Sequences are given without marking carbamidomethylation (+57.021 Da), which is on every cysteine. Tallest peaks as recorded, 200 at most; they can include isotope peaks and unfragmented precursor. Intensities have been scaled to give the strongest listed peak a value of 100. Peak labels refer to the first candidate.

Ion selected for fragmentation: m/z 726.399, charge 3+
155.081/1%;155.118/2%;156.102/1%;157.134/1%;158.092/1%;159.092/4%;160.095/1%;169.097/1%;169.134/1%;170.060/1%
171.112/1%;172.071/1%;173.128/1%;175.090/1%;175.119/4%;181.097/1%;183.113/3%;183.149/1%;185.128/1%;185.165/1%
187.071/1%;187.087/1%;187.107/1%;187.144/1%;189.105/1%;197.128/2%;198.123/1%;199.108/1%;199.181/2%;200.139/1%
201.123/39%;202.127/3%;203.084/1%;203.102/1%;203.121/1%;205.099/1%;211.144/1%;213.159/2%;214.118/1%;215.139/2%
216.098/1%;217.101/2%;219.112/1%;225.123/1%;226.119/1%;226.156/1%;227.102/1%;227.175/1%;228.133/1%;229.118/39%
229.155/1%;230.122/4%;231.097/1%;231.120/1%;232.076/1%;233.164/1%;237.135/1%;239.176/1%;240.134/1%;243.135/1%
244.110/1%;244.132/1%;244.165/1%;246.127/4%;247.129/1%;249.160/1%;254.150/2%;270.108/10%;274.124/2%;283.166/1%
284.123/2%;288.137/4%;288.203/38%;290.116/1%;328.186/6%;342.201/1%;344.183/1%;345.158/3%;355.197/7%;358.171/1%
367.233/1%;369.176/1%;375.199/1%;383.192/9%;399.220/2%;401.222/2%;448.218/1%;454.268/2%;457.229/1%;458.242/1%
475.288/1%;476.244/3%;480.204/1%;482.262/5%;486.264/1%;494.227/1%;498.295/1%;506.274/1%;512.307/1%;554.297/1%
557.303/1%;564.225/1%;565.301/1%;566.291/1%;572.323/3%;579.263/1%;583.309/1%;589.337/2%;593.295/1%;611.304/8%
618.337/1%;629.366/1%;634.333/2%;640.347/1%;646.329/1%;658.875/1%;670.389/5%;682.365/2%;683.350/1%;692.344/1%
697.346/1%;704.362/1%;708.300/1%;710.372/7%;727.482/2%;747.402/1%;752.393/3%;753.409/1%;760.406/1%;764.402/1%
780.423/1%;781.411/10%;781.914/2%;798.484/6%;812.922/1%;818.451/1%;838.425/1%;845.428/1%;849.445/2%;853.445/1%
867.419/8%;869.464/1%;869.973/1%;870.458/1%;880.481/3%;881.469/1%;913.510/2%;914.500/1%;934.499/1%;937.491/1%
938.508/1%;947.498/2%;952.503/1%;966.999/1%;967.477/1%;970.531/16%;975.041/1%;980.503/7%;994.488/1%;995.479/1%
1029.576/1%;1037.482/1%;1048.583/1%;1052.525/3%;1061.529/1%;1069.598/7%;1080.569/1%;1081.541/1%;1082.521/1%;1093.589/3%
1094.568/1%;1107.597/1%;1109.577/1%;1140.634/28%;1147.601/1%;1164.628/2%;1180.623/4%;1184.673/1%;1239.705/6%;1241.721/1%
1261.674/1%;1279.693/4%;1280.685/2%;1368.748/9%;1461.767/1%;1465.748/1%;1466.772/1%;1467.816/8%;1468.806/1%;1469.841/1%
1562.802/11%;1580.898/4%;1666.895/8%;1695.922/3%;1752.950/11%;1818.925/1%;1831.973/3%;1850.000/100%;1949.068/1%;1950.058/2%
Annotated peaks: y1 = 175.119, y2 = 288.203, y6 = 670.389, y7 = 798.484, y8 = 913.510, y9 = 970.531, y10 = 1069.598, y11 = 1140.634, y12 = 1239.705, y13 = 1368.748, y14 = 1467.816, y15 = 1580.898, y16 = 1695.922, y17 = 1752.950, y18 = 1850.000, y19 = 1949.068, y19 2+ = 975.041, b2 = 229.118, b3 = 328.186, b5 = 482.262, b7 = 710.372, y1-NH3 = 158.092, y5-NH3 = 554.297, a2 = 201.123, a5 = 454.268, internal PG = 155.081, internal PA = 169.097, internal VP-CO = 169.134, internal VA = 171.112, internal LV-CO = 185.165, internal AD = 187.071, internal VP = 197.128, internal LV = 213.159, internal AVG = 228.133, internal VPG = 254.150, internal PGD = 270.108, internal PAD = 284.123, internal IVE = 342.201, internal LVPG = 367.233, internal VPGD = 369.176, internal PGDI = 383.192, internal DIVE = 457.229, internal PGDIVE = 611.304, a2 M+1 = 202.127, b2 M+1 = 230.122
Proposed peptide: DLVPGDIVEVAVGDKVPADIR
Match confidence: 99%
Chemical formula: C96H161N25O32
Calculated monoisotopic mass: 2176.1739 Da
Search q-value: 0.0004
Order not shown by the fragments: D1-L2, V16-D19

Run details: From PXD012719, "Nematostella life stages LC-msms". Source organism: Nematostella vectensis. The proteins were cleaved with trypsin. Spectra were acquired on Q Exactive. Peaks come from MaxQuant's processed lists, in which most multiply charged fragments are given as 1+.